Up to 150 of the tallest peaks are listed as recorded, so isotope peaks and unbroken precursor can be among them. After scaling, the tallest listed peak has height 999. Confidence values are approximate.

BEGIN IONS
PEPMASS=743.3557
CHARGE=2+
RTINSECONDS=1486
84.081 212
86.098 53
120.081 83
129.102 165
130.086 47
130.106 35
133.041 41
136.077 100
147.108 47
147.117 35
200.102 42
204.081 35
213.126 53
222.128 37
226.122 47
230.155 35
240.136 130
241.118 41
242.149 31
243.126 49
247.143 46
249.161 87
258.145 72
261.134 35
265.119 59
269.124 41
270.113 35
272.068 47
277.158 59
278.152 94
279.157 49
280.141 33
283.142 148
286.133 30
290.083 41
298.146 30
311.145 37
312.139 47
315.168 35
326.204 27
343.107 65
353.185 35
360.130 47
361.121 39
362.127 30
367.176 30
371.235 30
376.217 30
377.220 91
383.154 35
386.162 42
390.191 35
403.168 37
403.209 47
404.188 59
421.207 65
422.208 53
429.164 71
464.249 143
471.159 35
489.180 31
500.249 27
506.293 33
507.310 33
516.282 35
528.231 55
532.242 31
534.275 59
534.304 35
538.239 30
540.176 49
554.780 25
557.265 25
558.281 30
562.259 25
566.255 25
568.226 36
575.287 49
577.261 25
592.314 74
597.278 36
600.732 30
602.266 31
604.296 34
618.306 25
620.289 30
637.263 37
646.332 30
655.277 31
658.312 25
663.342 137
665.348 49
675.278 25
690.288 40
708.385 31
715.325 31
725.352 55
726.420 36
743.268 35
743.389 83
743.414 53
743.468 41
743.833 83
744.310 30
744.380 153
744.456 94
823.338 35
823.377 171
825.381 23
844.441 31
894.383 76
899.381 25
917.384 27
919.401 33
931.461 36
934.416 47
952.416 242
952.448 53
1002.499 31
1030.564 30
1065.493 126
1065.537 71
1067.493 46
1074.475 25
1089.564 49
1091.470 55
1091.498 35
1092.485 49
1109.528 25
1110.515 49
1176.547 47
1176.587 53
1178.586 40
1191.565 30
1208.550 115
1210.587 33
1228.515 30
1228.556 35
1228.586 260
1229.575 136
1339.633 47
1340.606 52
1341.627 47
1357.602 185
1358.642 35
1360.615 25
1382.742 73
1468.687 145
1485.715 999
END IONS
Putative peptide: KEYLEC[Carbamidomethyl]AQSVMK, near certain, 99%
Mods: carbamidomethylation on C6
Formula: C63H104N16O21S2
Mass error: -2.3 ppm
Explained intensity: 31%
Bond coverage: 10 of 11
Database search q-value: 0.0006
Precursor neutral mass: 1484.697 Da
Fragment assignments: 278.152 y2, 377.220 y3, 464.249 y4, 592.314 y5, 952.416 y8, 1065.493 y9, 1228.556 y10, 1357.602 y11, 258.145 b2, 421.207 b3, 663.342 b5, 823.377 b6, 894.383 b7, 1208.550 b10, 129.102 y1-H2O, 130.086 y1-NH3, 575.287 y5-NH3, 646.332 y6-NH3, 934.416 y8-H2O, 1340.606 y11-NH3, 240.136 b2-H2O, 241.118 b2-NH3, 404.188 b3-NH3, 516.282 b4-H2O, 1091.470 b9-H2O, 360.130 internal-C[Carbamidomethyl]AQ, 84.081 K-NH3 immonium, 86.098 L/I immonium, 133.041 C(cam) immonium, 136.077 Y immonium, 130.106 y1-H2O iso1

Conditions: Sample from Schistosoma haematobium. Recorded for this sample: run type: fraction series; strain: Egyptian strain; extract: OFFGEL fraction, trypsin digest; fraction: 10. Digestion enzyme: trypsin. The instrument used was TripleTOF 5600.